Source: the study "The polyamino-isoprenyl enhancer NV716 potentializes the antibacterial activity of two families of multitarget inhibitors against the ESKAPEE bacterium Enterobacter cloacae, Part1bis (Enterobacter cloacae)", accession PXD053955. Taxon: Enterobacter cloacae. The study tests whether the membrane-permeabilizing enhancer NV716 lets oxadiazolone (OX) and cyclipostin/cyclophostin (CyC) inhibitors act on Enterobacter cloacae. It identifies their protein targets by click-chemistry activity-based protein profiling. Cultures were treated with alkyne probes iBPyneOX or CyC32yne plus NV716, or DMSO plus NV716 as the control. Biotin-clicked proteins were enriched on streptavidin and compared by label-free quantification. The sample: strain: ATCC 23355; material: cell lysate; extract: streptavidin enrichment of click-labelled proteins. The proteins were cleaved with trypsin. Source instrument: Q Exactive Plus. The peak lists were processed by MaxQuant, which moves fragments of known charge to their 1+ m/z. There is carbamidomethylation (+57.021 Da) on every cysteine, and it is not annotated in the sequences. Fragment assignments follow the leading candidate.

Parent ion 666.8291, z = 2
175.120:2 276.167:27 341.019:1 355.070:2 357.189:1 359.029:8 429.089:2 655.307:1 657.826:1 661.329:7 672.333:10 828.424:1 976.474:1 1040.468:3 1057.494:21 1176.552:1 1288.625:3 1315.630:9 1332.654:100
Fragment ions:
| m/z | ion |
|---|---|
| 175.120 | y1 |
| 276.167 | y2 |
| 357.189 | b3 |
| 655.307 | b6-NH3 |
| 657.826 | p-H2O^2+ |
| 661.329 | y6 |
| 672.333 | b6 |
| 828.424 | b8 |
| 976.474 | y9 |
| 1040.468 | b10-NH3 |
| 1057.494 | b10 |
| 1176.552 | y11 |
| 1332.654 | p |
Proposed sequence: RAETVDGVNDTR, confident
Chemical formula: C52H89N19O22
Theoretical neutral mass: 1331.6430 Da
Precursor error: +0.5 ppm
Backbone bonds with an ion: 6 of 11
Precursor neutral mass: 1331.644 Da
Residues whose order the peaks leave open: A2-E3, T4-D6, G7-V8, N9-D10